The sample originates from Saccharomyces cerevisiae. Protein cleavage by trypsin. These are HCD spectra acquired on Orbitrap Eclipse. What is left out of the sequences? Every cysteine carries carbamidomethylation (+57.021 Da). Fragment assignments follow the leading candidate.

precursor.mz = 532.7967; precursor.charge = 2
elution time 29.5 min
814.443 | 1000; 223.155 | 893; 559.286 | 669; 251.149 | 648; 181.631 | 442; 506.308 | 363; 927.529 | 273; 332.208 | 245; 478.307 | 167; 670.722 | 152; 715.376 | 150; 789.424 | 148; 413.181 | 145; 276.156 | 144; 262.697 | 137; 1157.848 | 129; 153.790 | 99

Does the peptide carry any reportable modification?
No, none to report.

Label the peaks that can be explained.
y2 = 276.156; y4 = 559.286; y6 = 715.376; y7 = 814.443; y8 = 927.529; b2 = 251.149; b5 = 506.308; b3-H2O = 332.208; a2 = 223.155; int. PWE = 413.181

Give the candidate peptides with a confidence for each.
HIVGVPWEK
P(correct): 99%

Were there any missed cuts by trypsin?
Missed cleavages: none.

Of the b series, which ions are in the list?
b2 and b5.